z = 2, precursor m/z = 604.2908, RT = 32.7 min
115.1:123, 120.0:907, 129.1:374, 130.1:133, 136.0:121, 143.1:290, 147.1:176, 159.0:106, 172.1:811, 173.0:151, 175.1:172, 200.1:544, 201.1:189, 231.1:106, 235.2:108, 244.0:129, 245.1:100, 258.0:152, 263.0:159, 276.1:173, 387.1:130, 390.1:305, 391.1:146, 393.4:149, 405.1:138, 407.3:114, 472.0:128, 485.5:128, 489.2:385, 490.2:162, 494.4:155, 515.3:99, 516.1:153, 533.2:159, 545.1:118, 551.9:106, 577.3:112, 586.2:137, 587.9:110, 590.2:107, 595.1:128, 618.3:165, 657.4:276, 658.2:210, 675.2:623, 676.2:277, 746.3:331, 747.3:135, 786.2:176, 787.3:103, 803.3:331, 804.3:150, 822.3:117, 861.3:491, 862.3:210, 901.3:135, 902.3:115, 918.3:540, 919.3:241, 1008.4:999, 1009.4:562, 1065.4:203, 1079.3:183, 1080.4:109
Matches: {"AAFDQE(cam)VNTR": "likely"}
Peak assignments:
immonium F 120.0
b2 143.1
y1 175.1
y2-H2O 258.0
y2 276.1
b4-H2O 387.1
y3 390.1
b4 405.1
y4 489.2
y4 iso1 490.2
b5-NH3 516.1
b5 or y8 2+ 533.2
prec-H2O 2+ 595.1
y5 675.2
y5 iso1 676.2
y6-NH3 786.2
y6-NH3 iso1 787.3
y6 803.3
y6 iso1 804.3
y7-NH3 901.3
y7 918.3
y7 iso1 919.3
y8 1065.4

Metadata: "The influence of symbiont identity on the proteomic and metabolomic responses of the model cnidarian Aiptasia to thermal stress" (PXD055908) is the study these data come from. Taxon: Exaiptasia diaphana. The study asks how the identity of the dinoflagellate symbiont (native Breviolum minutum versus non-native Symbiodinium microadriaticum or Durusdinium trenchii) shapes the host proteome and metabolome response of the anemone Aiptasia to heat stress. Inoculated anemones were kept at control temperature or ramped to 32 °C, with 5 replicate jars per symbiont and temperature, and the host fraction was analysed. Sample details: material: host tissue fraction (symbionts removed). The digest was prepared with trypsin. Note that the data were acquired on Orbitrap Fusion Lumos with HCD fragmentation. MS2 resolution: low (0.5 m/z tolerance).